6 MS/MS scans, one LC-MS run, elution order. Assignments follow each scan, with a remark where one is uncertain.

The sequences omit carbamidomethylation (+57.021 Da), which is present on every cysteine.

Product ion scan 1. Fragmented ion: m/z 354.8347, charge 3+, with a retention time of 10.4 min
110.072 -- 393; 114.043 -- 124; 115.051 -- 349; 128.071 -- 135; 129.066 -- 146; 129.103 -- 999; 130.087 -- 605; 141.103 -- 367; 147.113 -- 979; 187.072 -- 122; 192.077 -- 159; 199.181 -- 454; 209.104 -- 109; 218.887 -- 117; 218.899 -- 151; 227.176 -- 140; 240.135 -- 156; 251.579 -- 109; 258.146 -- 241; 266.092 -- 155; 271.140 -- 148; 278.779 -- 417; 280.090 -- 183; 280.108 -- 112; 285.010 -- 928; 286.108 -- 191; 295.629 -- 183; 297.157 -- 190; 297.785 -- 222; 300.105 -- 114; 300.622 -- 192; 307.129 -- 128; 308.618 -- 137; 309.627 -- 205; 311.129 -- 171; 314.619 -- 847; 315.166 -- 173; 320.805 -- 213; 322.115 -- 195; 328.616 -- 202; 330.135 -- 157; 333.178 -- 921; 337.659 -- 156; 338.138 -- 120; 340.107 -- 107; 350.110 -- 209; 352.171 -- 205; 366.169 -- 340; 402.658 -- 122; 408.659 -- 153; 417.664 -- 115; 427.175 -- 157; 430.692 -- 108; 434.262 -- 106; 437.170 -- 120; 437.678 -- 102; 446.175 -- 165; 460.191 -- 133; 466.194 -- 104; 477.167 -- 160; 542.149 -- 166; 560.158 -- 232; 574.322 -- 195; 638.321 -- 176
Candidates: no reliable match

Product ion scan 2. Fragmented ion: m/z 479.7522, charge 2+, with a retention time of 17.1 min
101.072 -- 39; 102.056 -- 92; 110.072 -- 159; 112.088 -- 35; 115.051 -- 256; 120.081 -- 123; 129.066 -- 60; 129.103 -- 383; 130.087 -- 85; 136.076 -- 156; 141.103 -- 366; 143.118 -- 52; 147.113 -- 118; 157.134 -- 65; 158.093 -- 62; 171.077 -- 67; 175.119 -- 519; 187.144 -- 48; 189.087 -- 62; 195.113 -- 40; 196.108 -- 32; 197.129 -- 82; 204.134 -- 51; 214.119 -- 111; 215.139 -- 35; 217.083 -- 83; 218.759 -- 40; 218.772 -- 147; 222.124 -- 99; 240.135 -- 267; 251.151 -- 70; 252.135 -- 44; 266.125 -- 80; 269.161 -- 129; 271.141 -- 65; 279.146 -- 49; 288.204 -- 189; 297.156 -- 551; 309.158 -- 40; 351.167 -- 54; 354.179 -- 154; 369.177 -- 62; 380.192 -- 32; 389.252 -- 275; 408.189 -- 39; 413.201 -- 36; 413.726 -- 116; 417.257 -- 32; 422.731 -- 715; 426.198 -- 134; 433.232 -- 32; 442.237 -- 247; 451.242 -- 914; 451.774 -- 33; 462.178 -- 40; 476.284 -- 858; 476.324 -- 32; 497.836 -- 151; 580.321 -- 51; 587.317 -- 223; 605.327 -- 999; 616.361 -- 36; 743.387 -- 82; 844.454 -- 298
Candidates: {"(-17.03)-QK(+114.04)ESTLR": 0.85}
Matched peaks: y1 = 175.119, y2 = 288.204, y3 = 389.252, y4 = 476.284, y5 = 605.327, b2 = 354.179, y1-NH3 = 158.093, y5-H2O = 587.317, Imm-Q = 101.072, Imm-E = 102.056, Imm-R-NH3 = 112.088

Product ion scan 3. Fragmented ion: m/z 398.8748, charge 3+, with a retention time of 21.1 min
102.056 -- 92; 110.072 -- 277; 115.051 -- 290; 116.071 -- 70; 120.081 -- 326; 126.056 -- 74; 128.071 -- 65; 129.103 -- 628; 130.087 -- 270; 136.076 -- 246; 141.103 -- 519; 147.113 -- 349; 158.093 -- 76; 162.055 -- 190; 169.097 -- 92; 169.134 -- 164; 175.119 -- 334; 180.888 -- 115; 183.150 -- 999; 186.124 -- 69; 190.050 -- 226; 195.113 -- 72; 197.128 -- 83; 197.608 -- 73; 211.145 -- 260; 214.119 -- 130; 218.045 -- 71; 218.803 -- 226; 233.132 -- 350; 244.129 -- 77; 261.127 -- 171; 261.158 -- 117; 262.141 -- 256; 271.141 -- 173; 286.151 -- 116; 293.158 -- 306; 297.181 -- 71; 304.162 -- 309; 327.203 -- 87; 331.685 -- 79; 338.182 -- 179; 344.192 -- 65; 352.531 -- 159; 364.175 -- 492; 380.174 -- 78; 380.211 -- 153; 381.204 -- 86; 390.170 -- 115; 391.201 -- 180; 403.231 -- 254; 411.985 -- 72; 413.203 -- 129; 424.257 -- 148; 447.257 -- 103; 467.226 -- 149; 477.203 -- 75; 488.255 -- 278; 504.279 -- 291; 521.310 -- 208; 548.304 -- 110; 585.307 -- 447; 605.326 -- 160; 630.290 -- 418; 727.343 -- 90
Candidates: {"M(+15.99)IESLTK(+114.04)DK": 0.90}
Matched peaks: y1 = 147.113, y2 = 262.141, y3 = 504.279, y4 = 605.326, b2 = 261.127, b3 = 390.170, b4 = 477.203, y1-H2O = 129.103, y1-NH3 = 130.087, y2-H2O = 244.129, b2-CH4SO = 197.128, b4-CH4SO = 413.203, a2 = 233.132, Imm-E = 102.056

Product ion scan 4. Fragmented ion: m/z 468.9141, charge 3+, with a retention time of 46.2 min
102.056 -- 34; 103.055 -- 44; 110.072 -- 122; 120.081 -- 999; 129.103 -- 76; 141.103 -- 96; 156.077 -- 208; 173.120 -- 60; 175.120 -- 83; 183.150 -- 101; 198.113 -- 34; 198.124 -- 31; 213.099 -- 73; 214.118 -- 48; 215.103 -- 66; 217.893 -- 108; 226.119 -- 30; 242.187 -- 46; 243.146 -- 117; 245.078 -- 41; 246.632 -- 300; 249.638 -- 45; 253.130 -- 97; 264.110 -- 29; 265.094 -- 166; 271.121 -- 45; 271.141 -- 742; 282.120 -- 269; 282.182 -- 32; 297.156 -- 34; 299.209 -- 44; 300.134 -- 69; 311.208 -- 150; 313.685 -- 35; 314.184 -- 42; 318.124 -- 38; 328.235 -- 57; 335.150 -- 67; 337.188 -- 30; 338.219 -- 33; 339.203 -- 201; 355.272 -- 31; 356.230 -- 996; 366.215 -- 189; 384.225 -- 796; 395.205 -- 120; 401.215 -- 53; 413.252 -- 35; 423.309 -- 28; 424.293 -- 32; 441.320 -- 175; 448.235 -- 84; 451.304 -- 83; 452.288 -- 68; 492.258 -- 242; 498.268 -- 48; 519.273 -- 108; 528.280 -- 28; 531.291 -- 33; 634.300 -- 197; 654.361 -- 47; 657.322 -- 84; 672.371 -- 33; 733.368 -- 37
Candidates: {"QK(+114.04)STLVDALCR": 0.85}
Matched peaks: y1 = 175.120, y2 = 335.150, y3 = 448.235, y4 = 519.273, y5 = 634.300, y6 = 733.368, b5 = 672.371, y2-NH3 = 318.124, b4-H2O++ = 271.141, b5-H2O = 654.361

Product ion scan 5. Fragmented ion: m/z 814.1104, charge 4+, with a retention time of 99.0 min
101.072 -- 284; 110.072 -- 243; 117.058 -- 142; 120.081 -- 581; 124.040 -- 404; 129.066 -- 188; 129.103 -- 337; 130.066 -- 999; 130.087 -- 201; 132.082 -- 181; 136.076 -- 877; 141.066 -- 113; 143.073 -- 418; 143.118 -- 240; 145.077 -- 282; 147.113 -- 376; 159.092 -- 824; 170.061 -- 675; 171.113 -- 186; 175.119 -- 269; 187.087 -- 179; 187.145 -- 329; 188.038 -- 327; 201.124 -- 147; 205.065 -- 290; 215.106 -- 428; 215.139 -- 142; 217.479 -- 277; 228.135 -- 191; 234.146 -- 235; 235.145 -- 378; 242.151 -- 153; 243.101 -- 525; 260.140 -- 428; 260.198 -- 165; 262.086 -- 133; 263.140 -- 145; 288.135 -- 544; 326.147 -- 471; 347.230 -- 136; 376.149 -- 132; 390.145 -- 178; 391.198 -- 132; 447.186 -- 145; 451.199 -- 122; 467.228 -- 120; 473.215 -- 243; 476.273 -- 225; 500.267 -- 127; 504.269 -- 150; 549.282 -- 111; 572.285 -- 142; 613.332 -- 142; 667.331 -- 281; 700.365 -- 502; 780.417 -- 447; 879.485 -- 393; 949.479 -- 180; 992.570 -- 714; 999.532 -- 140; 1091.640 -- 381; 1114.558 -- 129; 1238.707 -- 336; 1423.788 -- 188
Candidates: not identified
Some peaks fit a peptide that may have been co-isolated: GM(+15.99)GGAFVLVLYDEIK, 2+, precursor 814.42. Ions: y1 = 147.113, b2 = 205.065, y2 = 260.198, b3 = 262.086, b5 = 390.145, y4 = 504.269, y5 = 667.331, y6 = 780.417, y7 = 879.485, y8 = 992.570, y9 = 1091.640, y10 = 1238.707, y13 = 1423.788

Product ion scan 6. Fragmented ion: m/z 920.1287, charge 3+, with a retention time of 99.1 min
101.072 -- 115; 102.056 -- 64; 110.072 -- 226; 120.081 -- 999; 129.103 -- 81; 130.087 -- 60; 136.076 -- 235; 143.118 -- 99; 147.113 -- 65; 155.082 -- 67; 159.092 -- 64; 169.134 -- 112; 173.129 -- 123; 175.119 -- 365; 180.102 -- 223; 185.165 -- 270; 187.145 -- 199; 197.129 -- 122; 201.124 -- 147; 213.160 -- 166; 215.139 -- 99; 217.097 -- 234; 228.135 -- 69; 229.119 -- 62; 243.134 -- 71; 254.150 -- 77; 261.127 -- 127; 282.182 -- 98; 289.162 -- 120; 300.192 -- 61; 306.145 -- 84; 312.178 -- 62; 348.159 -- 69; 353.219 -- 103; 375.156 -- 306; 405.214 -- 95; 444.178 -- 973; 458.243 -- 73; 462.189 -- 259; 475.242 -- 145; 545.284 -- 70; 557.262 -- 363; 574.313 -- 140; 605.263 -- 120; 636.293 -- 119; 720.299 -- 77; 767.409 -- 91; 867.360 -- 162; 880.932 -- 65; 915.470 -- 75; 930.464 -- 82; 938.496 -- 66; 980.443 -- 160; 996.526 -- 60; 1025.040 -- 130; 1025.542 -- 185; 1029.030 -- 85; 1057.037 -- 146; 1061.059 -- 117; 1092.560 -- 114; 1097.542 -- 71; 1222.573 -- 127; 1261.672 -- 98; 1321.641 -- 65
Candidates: none found

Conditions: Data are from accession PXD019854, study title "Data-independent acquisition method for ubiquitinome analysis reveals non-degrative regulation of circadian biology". The sample was sourced from Homo sapiens. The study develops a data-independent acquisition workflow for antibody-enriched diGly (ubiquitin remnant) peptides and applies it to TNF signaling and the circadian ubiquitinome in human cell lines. Sample conditions: strain: U2OS; material: cells; treatment: MG132 (proteasome inhibitor); dose: 10 µM; time: 4 h; medium: DMEM with 10% fetal bovine serum; extract: diGly (K-ε-GG) antibody enrichment; fraction: pool P2. The sample was digested using trypsin. Which instrument and fragmentation? Q Exactive and HCD.